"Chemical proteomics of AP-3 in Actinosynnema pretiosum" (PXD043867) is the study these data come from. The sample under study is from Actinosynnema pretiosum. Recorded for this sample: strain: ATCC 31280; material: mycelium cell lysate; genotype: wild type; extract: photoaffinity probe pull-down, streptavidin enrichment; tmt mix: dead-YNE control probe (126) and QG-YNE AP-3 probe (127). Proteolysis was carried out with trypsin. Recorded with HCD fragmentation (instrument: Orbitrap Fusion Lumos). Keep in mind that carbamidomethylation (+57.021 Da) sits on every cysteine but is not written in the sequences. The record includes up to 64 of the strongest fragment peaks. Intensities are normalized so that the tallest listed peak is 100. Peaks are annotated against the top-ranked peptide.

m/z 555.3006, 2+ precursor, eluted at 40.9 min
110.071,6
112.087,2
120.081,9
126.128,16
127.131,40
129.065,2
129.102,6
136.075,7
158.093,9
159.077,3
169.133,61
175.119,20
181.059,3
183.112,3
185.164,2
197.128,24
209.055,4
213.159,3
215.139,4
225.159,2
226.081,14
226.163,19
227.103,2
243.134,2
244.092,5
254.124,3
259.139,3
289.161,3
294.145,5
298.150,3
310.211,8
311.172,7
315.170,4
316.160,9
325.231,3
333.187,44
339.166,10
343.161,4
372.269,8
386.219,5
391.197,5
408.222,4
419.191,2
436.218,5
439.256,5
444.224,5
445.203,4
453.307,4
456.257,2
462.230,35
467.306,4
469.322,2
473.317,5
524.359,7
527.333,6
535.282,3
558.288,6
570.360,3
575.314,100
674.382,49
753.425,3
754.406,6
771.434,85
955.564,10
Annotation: 575.314 (y(5)), 771.434 (y(7)), 169.133 (int. PV-CO), 674.382 (y(6)), 333.187 (y(3)), 462.230 (y(4)), 197.128 (int. PV), 175.119 (y(1)), 226.081 (b(2)), 339.166 (b(3)), 316.160 (y(3)-NH3), 158.093 (y(1)-NH3), 310.211 (int. LPV), 311.172 (a(3)), 754.406 (y(7)-NH3), 558.288 (y(5)-NH3), 386.219 (y(7)++), 436.218 (b(4)), 444.224 (y(4)-H2O), 439.256 (int. PVLE), 445.203 (y(4)-NH3), 215.139 (int. LE-CO), 209.055 (b(2)-NH3), 408.222 (a(4)), 259.139 (y(2)-NH3), 753.425 (y(7)-H2O), 535.282 (b(5)), 159.077 (int. GT), 213.159 (int. VL), 243.134 (int. LE), 419.191 (b(4)-NH3), 112.087 (Imm-R-NH3), 185.164 (int. VL-CO)
Rank 1: (pyro)-QNLPVLEGTR
ID confidence: 99%
Mods: cyclisation to pyroglutamate on the N-terminus; Formula: C48H80N14O16; Precursor error: -0.9 ppm; Intensity explained: 73%; Cleavages seen: 7 of 9; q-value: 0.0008; Order taken from the database: Q1-N2, G8-T9